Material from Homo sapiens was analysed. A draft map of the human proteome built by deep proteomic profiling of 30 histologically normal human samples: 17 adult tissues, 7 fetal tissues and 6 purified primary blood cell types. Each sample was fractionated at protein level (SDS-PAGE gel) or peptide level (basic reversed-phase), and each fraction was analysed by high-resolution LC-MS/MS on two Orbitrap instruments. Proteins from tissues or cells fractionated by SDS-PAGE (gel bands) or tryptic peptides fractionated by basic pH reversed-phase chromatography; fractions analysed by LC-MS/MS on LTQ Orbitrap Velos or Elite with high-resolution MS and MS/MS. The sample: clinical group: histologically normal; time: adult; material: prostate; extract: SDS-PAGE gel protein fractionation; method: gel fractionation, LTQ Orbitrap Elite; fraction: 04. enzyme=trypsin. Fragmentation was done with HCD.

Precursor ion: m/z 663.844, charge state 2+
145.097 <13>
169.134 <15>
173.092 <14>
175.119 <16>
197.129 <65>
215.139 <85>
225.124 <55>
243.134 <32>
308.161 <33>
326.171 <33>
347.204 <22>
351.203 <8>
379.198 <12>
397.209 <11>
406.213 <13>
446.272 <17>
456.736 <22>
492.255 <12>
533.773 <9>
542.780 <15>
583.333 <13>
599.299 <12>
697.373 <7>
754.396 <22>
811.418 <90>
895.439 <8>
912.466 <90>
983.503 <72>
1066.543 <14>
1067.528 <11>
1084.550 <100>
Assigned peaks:
- 175.119: y1 +R
- 347.204: y3 +TA
- 446.272: y4 +V
- 583.333: y5 +H
- 697.373: y6 +N
- 754.396: y7 +G
- 811.418: y8 +G
- 406.213: y8++
- 912.466: y9 +T
- 456.736: y9++
- 983.503: y10 +A
- 492.255: y10++
- 1084.550: y11 +T
- 542.780: y11++
- 243.134: b2 +[Acetyl]-SL
- 895.439: y9-NH3
- 1066.543: y11-H2O
- 1067.528: y11-NH3
- 533.773: y11-H2O++
- 225.124: b2-H2O
- 326.171: b3-H2O
- 397.209: b4-H2O
- 215.139: a2
- 145.097: int. TA-CO
- 173.092: int. TA
Top hit: [Acetyl]-SLTATGGNHVTAR [confident]
Mods: acetylation on the N-terminus
Formula: C54H91N19O20
Calculated monoisotopic mass: 1325.6688 Da
Source protein: Filamin-C (FLNC, Q14315)
Protein positions: 1279-1291
Organism: Homo sapiens
Precursor neutral mass: 1325.673 Da
Order not shown by the fragments: S1-L2, T11-A12